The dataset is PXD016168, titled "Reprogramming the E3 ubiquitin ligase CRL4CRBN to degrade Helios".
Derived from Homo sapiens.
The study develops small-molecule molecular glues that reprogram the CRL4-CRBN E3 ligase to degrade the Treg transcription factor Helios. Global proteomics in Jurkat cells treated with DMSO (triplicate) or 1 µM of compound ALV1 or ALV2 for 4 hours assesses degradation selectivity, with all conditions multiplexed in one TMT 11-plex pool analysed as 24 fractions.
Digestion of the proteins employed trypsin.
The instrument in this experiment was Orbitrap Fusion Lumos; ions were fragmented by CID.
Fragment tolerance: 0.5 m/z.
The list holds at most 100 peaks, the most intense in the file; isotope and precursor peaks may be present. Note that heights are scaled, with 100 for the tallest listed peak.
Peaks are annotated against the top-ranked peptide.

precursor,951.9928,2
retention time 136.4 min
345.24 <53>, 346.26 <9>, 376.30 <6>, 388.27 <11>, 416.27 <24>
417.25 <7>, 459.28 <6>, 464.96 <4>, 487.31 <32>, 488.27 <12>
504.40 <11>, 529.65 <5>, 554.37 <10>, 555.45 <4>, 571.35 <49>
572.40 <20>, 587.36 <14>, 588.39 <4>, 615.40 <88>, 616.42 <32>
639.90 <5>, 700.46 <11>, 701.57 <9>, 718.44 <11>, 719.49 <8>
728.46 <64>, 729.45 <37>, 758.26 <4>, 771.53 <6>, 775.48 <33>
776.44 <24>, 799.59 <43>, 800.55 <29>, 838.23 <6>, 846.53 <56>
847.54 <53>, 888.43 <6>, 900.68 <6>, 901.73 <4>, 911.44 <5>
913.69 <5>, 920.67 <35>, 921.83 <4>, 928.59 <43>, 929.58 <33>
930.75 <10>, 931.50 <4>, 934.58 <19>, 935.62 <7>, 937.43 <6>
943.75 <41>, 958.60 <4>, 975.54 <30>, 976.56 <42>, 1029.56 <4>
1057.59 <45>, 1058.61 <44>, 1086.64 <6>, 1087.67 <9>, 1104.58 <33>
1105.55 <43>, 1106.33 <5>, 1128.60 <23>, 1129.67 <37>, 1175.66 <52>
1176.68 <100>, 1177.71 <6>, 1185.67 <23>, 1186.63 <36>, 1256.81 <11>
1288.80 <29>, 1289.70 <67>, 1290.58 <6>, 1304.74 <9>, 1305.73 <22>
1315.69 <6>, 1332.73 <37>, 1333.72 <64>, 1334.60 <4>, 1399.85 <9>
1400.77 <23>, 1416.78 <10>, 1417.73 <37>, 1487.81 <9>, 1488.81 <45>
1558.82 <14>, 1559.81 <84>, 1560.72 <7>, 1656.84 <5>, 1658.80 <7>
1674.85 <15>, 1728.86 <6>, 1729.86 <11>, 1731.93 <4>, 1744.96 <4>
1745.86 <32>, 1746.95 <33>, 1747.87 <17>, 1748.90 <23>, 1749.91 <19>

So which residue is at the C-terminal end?
Arginine, R.

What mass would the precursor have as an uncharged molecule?
The value is 1901.971 Da, the product of (m/z − 1.00728) and 2.

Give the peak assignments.
571.35 (y5), 718.44 (y6), 775.48 (y7), 846.53 (y8), 975.54 (y9), 1104.58 (y10), 1175.66 (y11), 1288.80 (y12), 1416.78 (y13), 1487.81 (y14), 416.27 (b2), 487.31 (b3), 615.40 (b4), 728.46 (b5), 799.59 (b6), 928.59 (b7), 1057.59 (b8), 1128.60 (b9), 1185.67 (b10), 1332.73 (b11), 1728.86 (b15), 554.37 (y5-NH3), 958.60 (y9-NH3), 1086.64 (y10-H2O), 911.44 (b7-NH3), 1315.69 (b11-NH3), 388.27 (a2), 459.28 (a3), 587.36 (a4), 771.53 (a6), 900.68 (a7), 1029.56 (a8), 1304.74 (a11), 345.24 (y3 or b1), 700.46 (a5 or y6-H2O), 1558.82 (y15 or b13), 417.25 (b2 isotope), 488.27 (b3 isotope), 555.45 (y5-NH3 isotope), 572.40 (y5 isotope), 616.42 (b4 isotope), 729.45 (b5 isotope)

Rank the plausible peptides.
[TMT6plex]-DAAQLAEEAGFPEVAR
Reliability: very high, 99%